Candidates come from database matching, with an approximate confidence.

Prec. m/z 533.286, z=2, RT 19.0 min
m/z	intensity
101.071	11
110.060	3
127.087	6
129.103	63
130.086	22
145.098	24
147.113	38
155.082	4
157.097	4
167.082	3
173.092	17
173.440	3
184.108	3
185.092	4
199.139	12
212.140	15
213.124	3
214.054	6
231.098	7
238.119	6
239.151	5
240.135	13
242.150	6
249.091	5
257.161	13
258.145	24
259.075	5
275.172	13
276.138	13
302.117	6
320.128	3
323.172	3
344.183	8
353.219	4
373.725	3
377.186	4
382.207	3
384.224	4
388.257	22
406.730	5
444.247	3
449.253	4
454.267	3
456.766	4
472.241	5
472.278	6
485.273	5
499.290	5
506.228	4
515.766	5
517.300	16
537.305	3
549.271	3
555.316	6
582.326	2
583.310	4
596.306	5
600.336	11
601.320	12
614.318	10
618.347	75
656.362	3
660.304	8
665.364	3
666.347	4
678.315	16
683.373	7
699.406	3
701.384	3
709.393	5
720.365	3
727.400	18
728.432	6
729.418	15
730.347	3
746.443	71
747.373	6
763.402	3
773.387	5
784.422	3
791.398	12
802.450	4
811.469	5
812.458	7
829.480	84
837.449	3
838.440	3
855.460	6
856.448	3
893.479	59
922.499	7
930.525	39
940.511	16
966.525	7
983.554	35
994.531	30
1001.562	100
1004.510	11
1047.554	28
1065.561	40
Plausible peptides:
#1 ATM(ox)KTELQK (confidence 99%)
Modified residues: oxidation on M3; Formula: C44H80N12O16S; Monoisotopic mass: 1064.5536 Da; Share of listed intensity explained: 68%; Backbone bonds with an ion: 8 of 8; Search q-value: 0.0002; Species: Homo sapiens
Peak assignments: 101.071 [imm Q], 129.103 [y1-H2O], 130.086 [y1-NH3], 145.098 [a2], 147.113 [y1], 155.082 [b2-H2O], 173.092 [b2], 231.098 [internal TE], 242.150 [internal LQ], 249.091 [internal TM(ox)], 257.161 [y2-H2O], 258.145 [y2-NH3], 275.172 [y2], 276.138 [internal M(ox)K], 302.117 [b3-H2O], 320.128 [b3], 344.183 [internal TEL], 373.725 [y6++], 377.186 [internal TM(ox)K], 384.224 [b4-CH4SO], 388.257 [y3], 472.241 [internal TELQ], 472.278 [internal KTEL], 485.273 [b5-CH4SO], 499.290 [y4-H2O], 506.228 [internal M(ox)KTE], 517.300 [y4], 549.271 [b5], 600.336 [y5-H2O], 601.320 [y5-NH3], 614.318 [b6-CH4SO], 618.347 [y5], 660.304 [b6-H2O], 678.315 [b6], 727.400 [b7-CH4SO], 728.432 [y6-H2O], 729.418 [y6-NH3], 746.443 [y6], 763.402 [a7], 773.387 [b7-H2O], 791.398 [b7], 829.480 [y7-CH4SO], 855.460 [b8-CH4SO], 893.479 [y7], 930.525 [y8-CH4SO], 994.531 [y8], 1065.561 [precursor]

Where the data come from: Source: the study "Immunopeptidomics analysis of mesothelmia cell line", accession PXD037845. Organism: Homo sapiens. Cryomilled cells lysed in IGEPAL buffer; HLA-I complexes captured with W6/32 antibody, eluted with 10% acetic acid, RP-HPLC fractionated into 48 fractions concatenated to 10; nanoLC C18 Orbitrap Fusion DDA, HCD, no enzyme. Data were acquired on peptides that had not been treated with a protease. The measurements were made on Orbitrap Fusion.